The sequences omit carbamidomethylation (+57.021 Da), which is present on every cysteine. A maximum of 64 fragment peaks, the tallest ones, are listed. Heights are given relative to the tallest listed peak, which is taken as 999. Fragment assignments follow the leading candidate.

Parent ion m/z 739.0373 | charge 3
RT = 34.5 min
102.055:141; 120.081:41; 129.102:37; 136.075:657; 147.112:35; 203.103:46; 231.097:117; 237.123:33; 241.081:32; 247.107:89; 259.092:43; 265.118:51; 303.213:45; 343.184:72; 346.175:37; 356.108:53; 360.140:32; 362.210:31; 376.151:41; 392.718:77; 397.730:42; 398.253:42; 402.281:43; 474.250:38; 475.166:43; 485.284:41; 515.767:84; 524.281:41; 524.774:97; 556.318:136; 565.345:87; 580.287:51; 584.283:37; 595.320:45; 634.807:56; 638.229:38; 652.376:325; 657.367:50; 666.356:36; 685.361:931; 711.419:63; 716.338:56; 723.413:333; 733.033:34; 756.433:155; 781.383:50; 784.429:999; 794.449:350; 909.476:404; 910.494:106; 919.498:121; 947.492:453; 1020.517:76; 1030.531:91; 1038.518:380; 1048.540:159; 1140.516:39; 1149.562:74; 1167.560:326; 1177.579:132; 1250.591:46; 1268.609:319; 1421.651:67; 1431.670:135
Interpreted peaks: y1 147.112 | y2 303.213 | y3 402.281 | y4 565.345 | y5 652.376 | y6 723.413 | y6++ 362.210 | y7 794.449 | y7++ 397.730 | y8 909.476 | y9 1038.518 | y10 1167.560 | y10++ 584.283 | y11 1268.609 | y11++ 634.807 | y12 1431.670 | y12++ 716.338 | b4 398.253 | b5 485.284 | b6 556.318 | b7 685.361 | b7++ 343.184 | b8 784.429 | b8++ 392.718 | b9 947.492 | b9++ 474.250 | b10 1048.540 | b10++ 524.774 | b11 1177.579 | b13 1421.651 | y1-H2O 129.102 | y9-H2O 1020.517 | y11-H2O 1250.591 | b10-H2O 1030.531 | b10-H2O++ 515.767 | b11-H2O++ 580.287 | a7 657.367 | a8 756.433 | a9 919.498 | parent-H2O+++ 733.033 | internal-TE-CO 203.103 | internal-TE 231.097 | internal-YT-CO 237.123 | internal-EE-H2O 241.081 | internal-YT-H2O 247.107 | internal-EE 259.092 | internal-YT 265.118 | internal-TEE 360.140 | internal-TEED 475.166 | imm E 102.055 | imm Y 136.075
Candidate sequences:
- RGAISAEVYTEEDAASYVRK	very strong, 99%
Chemical formula: C95H151N27O34
Calculated mass: 2214.0917 Da
Error: -0.7 ppm
Cleavages seen: 16 of 19
Protein's organism: Homo sapiens

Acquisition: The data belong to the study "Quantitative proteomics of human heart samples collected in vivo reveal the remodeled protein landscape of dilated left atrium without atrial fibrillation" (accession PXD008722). The sample comes from Homo sapiens. Sample conditions: material: right atrium biopsy; clinical group: mitral valve regurgitation; fraction: 2. Enzymatic digestion was performed using trypsin. The peptide ions were fragmented by HCD; the mass spectrometer was Q Exactive.